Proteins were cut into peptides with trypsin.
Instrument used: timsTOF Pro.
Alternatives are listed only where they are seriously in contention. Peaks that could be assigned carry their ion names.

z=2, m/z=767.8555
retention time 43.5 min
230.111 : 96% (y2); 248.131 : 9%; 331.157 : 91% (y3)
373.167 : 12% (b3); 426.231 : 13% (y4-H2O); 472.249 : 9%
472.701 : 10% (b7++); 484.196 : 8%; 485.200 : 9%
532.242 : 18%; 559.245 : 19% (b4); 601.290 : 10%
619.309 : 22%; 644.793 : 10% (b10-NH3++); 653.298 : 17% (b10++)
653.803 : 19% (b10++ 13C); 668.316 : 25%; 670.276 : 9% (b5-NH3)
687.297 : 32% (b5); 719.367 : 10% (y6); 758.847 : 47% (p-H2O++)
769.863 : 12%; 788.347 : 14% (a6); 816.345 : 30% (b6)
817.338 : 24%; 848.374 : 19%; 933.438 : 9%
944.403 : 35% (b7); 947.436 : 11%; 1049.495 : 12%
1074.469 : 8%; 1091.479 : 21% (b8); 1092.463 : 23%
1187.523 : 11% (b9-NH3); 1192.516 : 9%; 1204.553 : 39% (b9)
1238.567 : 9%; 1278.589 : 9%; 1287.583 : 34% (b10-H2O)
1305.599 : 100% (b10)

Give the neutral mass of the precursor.
Taking the proton mass 1.00728 off the m/z and then multiplying by 2 gives 1533.696 Da.

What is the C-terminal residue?
Asparagine (N).

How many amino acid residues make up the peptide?
The peptide is 12 residues long.

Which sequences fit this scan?
DKEWQEQFLTPN [99%]

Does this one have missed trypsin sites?
Yes, 1: after K2.

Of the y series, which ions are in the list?
y2, y3 and y6.

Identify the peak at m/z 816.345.
The signal at m/z 816.345 corresponds to b6, namely the first 6 residues (DKEWQE), charge 1+.